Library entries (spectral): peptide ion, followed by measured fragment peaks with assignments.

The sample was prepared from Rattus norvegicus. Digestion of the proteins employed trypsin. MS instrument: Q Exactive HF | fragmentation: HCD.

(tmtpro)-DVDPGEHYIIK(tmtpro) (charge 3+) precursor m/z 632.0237
120.081 49
136.076 72 <immonium Y>
155.081 52 <PG internal>
162.103 23
175.119 44
190.097 23
221.103 57
228.113 18
230.170 135
232.177 22
233.180 60
239.114 22 <EH-CO internal>
249.098 62 <EH-H2O internal>
249.159 37
256.129 20
267.109 86 <EH internal>
272.172 19
273.134 125 <HY-CO internal>
284.124 109 <PGE internal>
301.129 135 <HY internal>
304.025 31
305.214 109 <tag ion>
306.120 29 <GEH-H2O internal>
323.225 62
324.130 58 <GEH internal>
352.125 39
364.252 21
375.177 25
388.288 47
393.188 132
396.203 63
403.172 31
414.213 36 <HYI internal>
420.241 218 <b1>
421.183 250 <PGEH internal>
430.172 24 <EHY internal>
434.257 30
450.316 31
451.320 439 <y1>
462.249 21
487.193 20 <GEHY internal>
491.315 24 <a2>
513.762 29
519.310 106 <b2>
521.289 49
527.760 85 <b7²⁺>
538.241 21
556.251 122
562.352 24
564.404 379 <y2>
566.236 35
584.246 196 <PGEHY internal>
609.291 21 <b8²⁺>
616.326 20 <b3-H2O>
634.336 999 <b3>
669.335 34
677.488 234 <y3>
697.329 85 <PGEHYI internal>
717.411 33
788.411 95 <b5>
810.415 34
840.551 108 <y4>
889.458 71 <a6>
917.453 317 <b6>
Est. probability: 0.99

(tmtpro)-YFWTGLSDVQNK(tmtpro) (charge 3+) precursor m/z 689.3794
120.081 238 <immonium F>
136.076 169 <immonium Y>
143.118 155 <GL-CO internal>
155.082 77
159.092 280 <immonium W>
169.134 120
171.113 96 <GL internal>
175.119 113
185.092 70
187.087 72
187.108 112
197.128 98
201.123 62 <LS internal>
226.082 63
226.119 64
228.134 68 <VQ internal>
230.170 304
233.180 107
302.117 269
304.022 85
305.214 646 <tag ion>
311.171 189
338.209 78
368.229 88
373.190 76
376.251 110
384.206 64
388.288 407
401.185 139
404.283 164
418.298 207
440.283 145 <a1>
450.316 69
451.320 999 <y1>
461.304 138
468.278 536 <b1>
471.245 90
489.335 210
533.325 97
546.357 87
548.337 71 <y2-NH3>
550.388 172
552.368 93
565.363 436 <y2>
587.351 122 <a2>
604.362 79
606.321 78
615.346 718 <b2>
654.430 66
659.442 66
668.428 364
676.395 190 <y3-NH3>
691.395 204
693.422 161 <y3>
730.478 72
732.421 169
755.405 296
762.469 70
773.432 153 <a3>
790.463 172
801.426 263 <b3>
902.475 144 <b4>
941.482 84 <b5-H2O>
959.495 421 <b5>
Est. probability: 0.99

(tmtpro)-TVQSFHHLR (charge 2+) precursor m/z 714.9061
120.081 71 <immonium F>
158.093 167 <y1-NH3>
175.119 999 <y1>
223.156 174
230.170 571
233.180 134
247.130 89
251.150 333
258.099 110
268.177 86
275.125 357
282.145 108
285.134 92
288.203 232 <y2>
304.025 745
305.214 339 <tag ion>
314.134 217
321.209 83
323.225 129
362.236 107
365.229 130
370.199 193
372.167 88 <SFH internal>
406.263 334 <b1>
408.235 374 <y3-NH3>
425.262 262 <y3>
451.320 241
502.778 123 <b6²⁺>
505.330 121 <b2>
545.294 218 <y4-NH3>
561.365 71
562.320 231 <y4>
571.305 94 <b7²⁺>
615.358 92
622.311 95
633.388 182 <b3>
692.429 84 <a4>
695.148 120
702.412 98 <b4-H2O>
709.390 99 <y5>
720.420 248 <b4>
736.355 84
796.420 76 <y6>
839.495 79 <a5>
847.422 97
849.430 79
849.476 161 <b5-H2O>
850.426 80
867.489 260 <b5>
924.480 120 <y7>
985.483 107
1004.546 188 <b6>
1024.545 76
1098.569 123
1199.632 161
1250.642 145
1253.651 84
1254.646 150
1256.656 241
1267.662 313
1268.662 673
1271.672 367
1272.682 676
1273.683 823
Est. probability: 0.99

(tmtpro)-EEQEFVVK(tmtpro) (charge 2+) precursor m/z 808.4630
120.081 138 <immonium F>
136.076 87
159.092 117
173.150 55
175.119 186
176.160 42
179.170 58
199.108 77
210.239 142
212.103 43
222.157 48
227.103 135
230.170 582
232.177 57
233.180 249
240.098 77 <EQ-H2O internal>
248.194 59
258.108 83 <EQ internal>
274.187 64
283.140 43
298.140 148
304.025 88
305.214 431 <tag ion>
323.225 69
369.140 69 <EQE-H2O internal>
376.251 143
387.151 51 <EQE internal>
388.288 186
404.283 41
405.177 66 <QEF internal>
406.262 184 <a1>
433.273 301
434.257 545 <b1>
451.320 999 <y1>
535.305 124 <a2>
550.388 504 <y2>
563.300 387 <b2>
571.320 147
580.326 98
590.346 45
649.457 247 <y3>
663.364 142 <a3>
688.411 51
691.358 329 <b3>
708.378 108
716.406 65
792.406 187 <a4>
796.526 189 <y4>
817.453 84
820.401 782 <b4>
837.420 55
886.474 57
925.568 69 <y5>
939.474 195 <a5>
967.469 737 <b5>
1038.543 105 <a6>
1066.538 426 <b6>
1165.606 171 <b7>
1305.664 52
1454.787 56
1455.772 106
1458.796 69
1459.800 101
1460.807 111
Est. probability: 0.99

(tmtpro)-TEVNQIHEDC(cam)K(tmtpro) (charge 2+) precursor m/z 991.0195
137.784 96
138.055 237
168.066 115
173.150 136
175.119 126
179.170 126
204.087 95
230.170 815
232.177 96
233.180 301
239.114 81 <HE-CO internal>
243.109 105 <NQ internal>
248.194 93
249.098 97 <HE-H2O internal>
267.109 202 <HE internal>
304.024 757
304.034 84
305.214 611 <tag ion>
356.194 101 <NQI internal>
362.235 116
364.125 81 <HED-H2O internal>
376.251 324
378.267 107 <a1>
382.136 140 <HED internal>
388.288 137
406.262 441 <b1>
443.222 105
451.320 601 <y1>
493.252 88 <NQIH internal>
504.310 251
507.310 181 <a2>
517.293 161 <b2-H2O>
535.304 999 <b2>
542.167 79 <HEDC(cam) internal>
546.416 81
606.378 166 <a3>
611.350 572 <y2>
614.382 159
634.372 456 <b3>
641.370 114
696.442 87
726.377 390 <y3>
748.416 456 <b4>
765.443 414
770.411 120
805.934 97
837.356 83
837.407 87 <y4-H2O>
848.477 229 <a5>
855.419 314 <y4>
858.461 88 <b5-H2O>
876.475 779 <b5>
885.438 260
962.563 89
993.480 519
1013.492 143
1084.570 86
1127.621 100
1241.604 97
1370.686 106 <b9>
1520.893 92
1821.892 139
1825.906 196
1827.910 139
Est. probability: 0.99

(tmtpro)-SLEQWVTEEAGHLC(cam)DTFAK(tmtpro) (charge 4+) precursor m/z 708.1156
120.081 559 <immonium F>
136.076 31
159.092 999 <immonium W>
167.093 62 <GH-CO internal>
175.119 51
183.113 30 <VT-H2O internal>
187.087 62
195.088 79 <GH internal>
201.123 42 <VT internal>
203.103 45 <TE-CO internal>
213.087 27 <TE-H2O internal>
221.129 36
223.155 48 <HL-CO internal>
230.170 117
231.098 65 <TE internal>
233.180 38
240.098 38
241.082 28
251.150 54 <HL internal>
258.160 40
266.125 70 <AGH internal>
304.025 41
305.214 116 <tag ion>
308.171 55 <GHL internal>
317.690 41
323.225 36
349.162 34
360.140 31 <TEE internal>
374.235 30
377.157 32
388.288 51
392.246 207 <b1>
395.167 44 <EAGH internal>
451.320 567 <y1>
474.759 37
477.335 47 <a2>
487.320 41 <b2-H2O>
505.331 295 <b2>
522.357 472 <y2>
523.321 35
545.265 29
563.276 30
597.263 81
606.378 55 <a3>
607.247 29
609.377 38
625.258 83
634.373 478 <b3>
651.400 81
669.426 94 <y3>
717.422 38
734.438 92 <a4>
738.342 44
762.432 821 <b4>
770.473 54 <y4>
819.453 36
885.501 46 <y5>
918.522 39
920.517 59 <a5>
948.512 110 <b5>
1013.398 32
1045.531 79 <y6>
1047.583 46 <b6>
1158.616 39 <y7>
Est. probability: 0.99